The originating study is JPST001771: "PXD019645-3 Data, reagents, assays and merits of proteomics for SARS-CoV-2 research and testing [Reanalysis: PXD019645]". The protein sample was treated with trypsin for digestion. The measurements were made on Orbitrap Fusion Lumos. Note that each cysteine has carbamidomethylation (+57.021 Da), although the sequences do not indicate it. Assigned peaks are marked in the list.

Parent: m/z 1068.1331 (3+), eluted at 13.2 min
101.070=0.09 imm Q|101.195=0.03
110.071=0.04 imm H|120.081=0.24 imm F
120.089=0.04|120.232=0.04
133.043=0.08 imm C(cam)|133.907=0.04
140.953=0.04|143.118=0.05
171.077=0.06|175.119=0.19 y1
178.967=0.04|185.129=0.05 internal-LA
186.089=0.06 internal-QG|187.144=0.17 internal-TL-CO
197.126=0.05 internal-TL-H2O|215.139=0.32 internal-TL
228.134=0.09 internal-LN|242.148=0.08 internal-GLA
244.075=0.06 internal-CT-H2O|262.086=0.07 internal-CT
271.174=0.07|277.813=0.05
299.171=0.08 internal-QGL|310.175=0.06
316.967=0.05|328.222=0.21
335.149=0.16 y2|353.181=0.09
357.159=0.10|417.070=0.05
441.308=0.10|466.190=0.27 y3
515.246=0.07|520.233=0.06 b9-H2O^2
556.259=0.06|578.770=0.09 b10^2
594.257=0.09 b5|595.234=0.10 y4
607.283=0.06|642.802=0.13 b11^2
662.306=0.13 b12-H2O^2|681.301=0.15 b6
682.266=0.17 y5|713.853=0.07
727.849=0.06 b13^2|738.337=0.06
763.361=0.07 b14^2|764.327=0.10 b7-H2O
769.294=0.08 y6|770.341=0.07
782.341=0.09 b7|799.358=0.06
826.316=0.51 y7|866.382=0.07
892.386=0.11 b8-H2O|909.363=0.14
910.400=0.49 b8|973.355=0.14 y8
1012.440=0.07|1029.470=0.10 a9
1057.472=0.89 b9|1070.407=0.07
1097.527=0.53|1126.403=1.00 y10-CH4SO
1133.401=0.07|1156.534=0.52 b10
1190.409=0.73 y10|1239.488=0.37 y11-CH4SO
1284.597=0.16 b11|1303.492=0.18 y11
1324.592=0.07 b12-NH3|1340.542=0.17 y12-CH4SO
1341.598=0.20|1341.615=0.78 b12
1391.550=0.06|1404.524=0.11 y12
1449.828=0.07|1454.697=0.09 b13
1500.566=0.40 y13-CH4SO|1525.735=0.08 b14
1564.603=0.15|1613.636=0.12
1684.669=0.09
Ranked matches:
1) NDLNHSTQFVQGLALCTLGCM(ox)GSSEMCR (high)
Elemental formula: C128H208N40O46S5
Explained intensity: 76%
Cleavages seen: 21 of 27
Neutral mass: 3201.377 Da